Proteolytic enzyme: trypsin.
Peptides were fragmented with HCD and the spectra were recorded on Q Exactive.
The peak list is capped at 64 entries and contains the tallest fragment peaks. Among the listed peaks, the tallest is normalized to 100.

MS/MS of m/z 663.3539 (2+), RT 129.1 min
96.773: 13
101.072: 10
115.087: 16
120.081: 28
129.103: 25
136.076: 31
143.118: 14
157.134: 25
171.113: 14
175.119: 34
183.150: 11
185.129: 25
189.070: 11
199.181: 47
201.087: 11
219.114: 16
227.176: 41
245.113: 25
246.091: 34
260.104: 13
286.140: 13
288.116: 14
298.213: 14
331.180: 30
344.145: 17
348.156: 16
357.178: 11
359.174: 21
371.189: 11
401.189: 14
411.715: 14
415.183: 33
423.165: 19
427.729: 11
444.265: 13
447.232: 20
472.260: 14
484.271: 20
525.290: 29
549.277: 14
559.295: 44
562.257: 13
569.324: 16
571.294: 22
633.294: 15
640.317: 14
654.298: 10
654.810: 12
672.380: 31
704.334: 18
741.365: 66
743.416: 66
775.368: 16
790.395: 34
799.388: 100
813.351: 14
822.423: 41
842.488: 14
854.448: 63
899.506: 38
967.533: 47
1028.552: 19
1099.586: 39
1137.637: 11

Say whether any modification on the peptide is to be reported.
No.

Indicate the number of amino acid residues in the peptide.
The peptide is 12 residues long.

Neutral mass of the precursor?
1324.693 Da, from (m/z − 1.00728) × 2.

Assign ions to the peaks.
175.119 → y1 +R
525.290 → y4 +HNV
640.317 → y5 +D
741.365 → y6 +T
371.189 → y6++
854.448 → y7 +I
427.729 → y7++
967.533 → y8 +L
484.271 → y8++
1137.637 → y10 +GI
569.324 → y10++
189.070 → b2 +GM
246.091 → b3 +G
359.174 → b4 +I
472.260 → b5 +L
331.180 → a4
444.265 → a5

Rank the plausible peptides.
GMGILITDHNVR (confidence 0.99)

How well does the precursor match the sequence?
The theoretical m/z is 663.3534, which gives an error of +0.8 ppm.

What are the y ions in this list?
y1, y4, y5, y6, y7, y8 and y10.